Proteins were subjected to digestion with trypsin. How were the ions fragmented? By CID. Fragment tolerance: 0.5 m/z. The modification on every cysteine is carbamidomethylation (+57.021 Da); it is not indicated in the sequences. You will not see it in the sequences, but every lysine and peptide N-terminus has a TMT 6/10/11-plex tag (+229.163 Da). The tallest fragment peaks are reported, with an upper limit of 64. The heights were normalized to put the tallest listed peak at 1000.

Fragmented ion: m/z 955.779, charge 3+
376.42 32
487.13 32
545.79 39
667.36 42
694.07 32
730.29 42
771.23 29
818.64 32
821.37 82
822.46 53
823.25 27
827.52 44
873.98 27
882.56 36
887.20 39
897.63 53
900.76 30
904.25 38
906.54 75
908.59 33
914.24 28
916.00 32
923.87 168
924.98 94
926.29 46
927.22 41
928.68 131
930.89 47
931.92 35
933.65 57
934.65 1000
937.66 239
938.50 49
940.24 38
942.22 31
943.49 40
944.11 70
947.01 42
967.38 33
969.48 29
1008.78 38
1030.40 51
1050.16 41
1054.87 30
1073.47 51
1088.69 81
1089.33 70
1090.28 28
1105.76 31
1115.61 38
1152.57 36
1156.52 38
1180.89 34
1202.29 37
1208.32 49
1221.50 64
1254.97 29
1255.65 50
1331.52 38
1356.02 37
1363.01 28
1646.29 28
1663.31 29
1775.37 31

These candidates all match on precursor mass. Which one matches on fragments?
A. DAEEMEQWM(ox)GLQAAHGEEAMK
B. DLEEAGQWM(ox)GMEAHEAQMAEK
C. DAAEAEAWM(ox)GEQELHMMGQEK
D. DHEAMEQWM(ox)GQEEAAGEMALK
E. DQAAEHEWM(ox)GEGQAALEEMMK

C; DAAEAEAWM(ox)GEQELHMMGQEK.

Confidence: very strong, 98%
Marked peaks: 376.42 (y1); 730.29 (y10(2+)); 821.37 (y5); 822.46 (y5 M+1); 934.65 (y6-H2O); 1073.47 (b8); 1088.69 (b17(2+)); 1331.52 (y9)